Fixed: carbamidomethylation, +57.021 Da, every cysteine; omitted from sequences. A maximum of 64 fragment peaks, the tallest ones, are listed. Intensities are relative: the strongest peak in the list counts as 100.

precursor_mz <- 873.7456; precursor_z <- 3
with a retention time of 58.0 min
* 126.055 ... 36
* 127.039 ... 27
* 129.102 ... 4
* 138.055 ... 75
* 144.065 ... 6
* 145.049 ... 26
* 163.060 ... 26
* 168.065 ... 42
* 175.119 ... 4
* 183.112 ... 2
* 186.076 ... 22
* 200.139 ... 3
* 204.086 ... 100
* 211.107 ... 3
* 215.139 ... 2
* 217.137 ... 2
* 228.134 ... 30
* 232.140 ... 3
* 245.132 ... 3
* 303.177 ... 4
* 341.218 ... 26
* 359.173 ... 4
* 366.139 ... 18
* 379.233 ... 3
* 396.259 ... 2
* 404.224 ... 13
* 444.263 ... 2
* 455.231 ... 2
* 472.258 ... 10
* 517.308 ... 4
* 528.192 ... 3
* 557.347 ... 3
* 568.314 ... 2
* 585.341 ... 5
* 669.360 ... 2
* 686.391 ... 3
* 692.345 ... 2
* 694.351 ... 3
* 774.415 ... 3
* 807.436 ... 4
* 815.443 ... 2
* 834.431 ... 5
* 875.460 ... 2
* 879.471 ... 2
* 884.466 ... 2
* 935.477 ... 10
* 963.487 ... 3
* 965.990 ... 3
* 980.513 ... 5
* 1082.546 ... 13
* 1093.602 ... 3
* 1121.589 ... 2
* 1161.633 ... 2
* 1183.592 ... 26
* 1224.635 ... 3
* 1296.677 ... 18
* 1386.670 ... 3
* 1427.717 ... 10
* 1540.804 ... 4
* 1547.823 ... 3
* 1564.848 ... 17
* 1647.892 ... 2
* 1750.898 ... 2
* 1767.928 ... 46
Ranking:
1. LNLMLTFTN[Glycan:HexNAc2Hex4]ITQR 0.90
PTMs: an N-glycan of composition HexNAc2Hex4 on N9
Mass error: +0.2 ppm
Share of listed intensity explained: 66%
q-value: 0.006
Observed mass: 2618.215 Da
Order taken from the database: L1-N2, F7-N9
Annotated peaks:
* 126.055 ... 36 = none
* 127.039 ... 27 = none
* 129.102 ... 4 = none
* 138.055 ... 75 = oxonium HexNAc fragment
* 144.065 ... 6 = oxonium HexNAc fragment
* 145.049 ... 26 = none
* 163.060 ... 26 = none
* 168.065 ... 42 = oxonium HexNAc-2H2O
* 175.119 ... 4 = y1+
* 183.112 ... 2 = none
* 186.076 ... 22 = oxonium HexNAc-H2O
* 200.139 ... 3 = a2+
* 204.086 ... 100 = oxonium HexNAc
* 211.107 ... 3 = b2-NH3+
* 215.139 ... 2 = int LT
* 217.137 ... 2 = int LM-CO
* 228.134 ... 30 = b2+
* 232.140 ... 3 = none
* 245.132 ... 3 = int LM
* 303.177 ... 4 = y2+
* 341.218 ... 26 = b3+
* 359.173 ... 4 = int NLM
* 366.139 ... 18 = oxonium HexHexNAc
* 379.233 ... 3 = none
* 396.259 ... 2 = none
* 404.224 ... 13 = y3+
* 444.263 ... 2 = a4+
* 455.231 ... 2 = b4-NH3+
* 472.258 ... 10 = b4+
* 517.308 ... 4 = y4+
* 528.192 ... 3 = oxonium Hex2HexNAc
* 557.347 ... 3 = a5+
* 568.314 ... 2 = b5-NH3+
* 585.341 ... 5 = b5+
* 669.360 ... 2 = y11++
* 686.391 ... 3 = b6+
* 692.345 ... 2 = none
* 694.351 ... 3 = none
* 774.415 ... 3 = none
* 807.436 ... 4 = none
* 815.443 ... 2 = b7-H2O+
* 834.431 ... 5 = none
* 875.460 ... 2 = none
* 879.471 ... 2 = y7+
* 884.466 ... 2 = Y1++
* 935.477 ... 10 = none
* 963.487 ... 3 = y8-NH3+
* 965.990 ... 3 = none
* 980.513 ... 5 = y8+
* 1082.546 ... 13 = none
* 1093.602 ... 3 = y9+
* 1121.589 ... 2 = none
* 1161.633 ... 2 = b10+
* 1183.592 ... 26 = none
* 1224.635 ... 3 = y10+
* 1296.677 ... 18 = none
* 1386.670 ... 3 = none
* 1427.717 ... 10 = none
* 1540.804 ... 4 = none
* 1547.823 ... 3 = none
* 1564.848 ... 17 = Y0+
* 1647.892 ... 2 = none
* 1750.898 ... 2 = none
* 1767.928 ... 46 = Y1+

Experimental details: Recorded for this sample: organism: Glycine max; material: soybean protein isolate; extract: alkaline extraction, acid precipitation, soluble at pH 7.2, ultrafiltration 3 kDa. Cleaved with trypsin. MS2 spectra: HCD, acquired on Orbitrap Exploris 480.